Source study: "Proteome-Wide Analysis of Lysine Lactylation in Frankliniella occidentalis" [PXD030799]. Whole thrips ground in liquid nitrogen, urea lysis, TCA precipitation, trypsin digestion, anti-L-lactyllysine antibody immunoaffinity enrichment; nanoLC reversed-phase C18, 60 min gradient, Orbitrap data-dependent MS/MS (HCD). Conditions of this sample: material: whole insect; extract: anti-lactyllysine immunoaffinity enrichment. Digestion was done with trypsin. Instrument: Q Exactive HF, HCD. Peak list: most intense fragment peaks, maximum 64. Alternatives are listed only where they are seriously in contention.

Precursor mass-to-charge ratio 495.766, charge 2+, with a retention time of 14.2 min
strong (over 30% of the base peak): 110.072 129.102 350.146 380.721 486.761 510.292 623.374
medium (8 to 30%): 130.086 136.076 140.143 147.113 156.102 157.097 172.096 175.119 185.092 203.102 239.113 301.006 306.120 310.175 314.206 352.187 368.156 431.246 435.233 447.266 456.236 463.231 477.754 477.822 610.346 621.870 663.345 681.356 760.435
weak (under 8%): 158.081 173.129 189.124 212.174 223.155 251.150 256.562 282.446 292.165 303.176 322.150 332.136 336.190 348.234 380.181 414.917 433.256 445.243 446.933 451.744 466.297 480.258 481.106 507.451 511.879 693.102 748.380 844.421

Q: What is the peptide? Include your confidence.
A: ETHIK[Lactyl]YK
Est. probability: 0.90
Next best: nothing close

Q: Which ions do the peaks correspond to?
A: y1 at 147.11; y2 at 310.18; y3 at 510.29; y4 at 623.37; y5 at 760.44; y5^2+ at 380.72; y6^2+ at 431.25; b3 at 368.16; b5 at 681.36; b6 at 844.42; y1-H2O at 129.10; y1-NH3 at 130.09; y2-H2O at 292.17; b3-H2O at 350.15; b4-H2O at 463.23; b5-H2O at 663.35; a2 at 203.10; prec-H2O^2+ at 486.76; HI-CO internal at 223.16; TH internal at 239.11; HI internal at 251.15; IK[Lactyl] internal at 314.21; immonium H at 110.07; immonium Y at 136.08

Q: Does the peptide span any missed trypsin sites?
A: Missed cleavages: none.

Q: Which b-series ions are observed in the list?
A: b3, b5 and b6.

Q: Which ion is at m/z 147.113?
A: The peak at m/z 147.113 is y1: the last residue (K), charge 1+.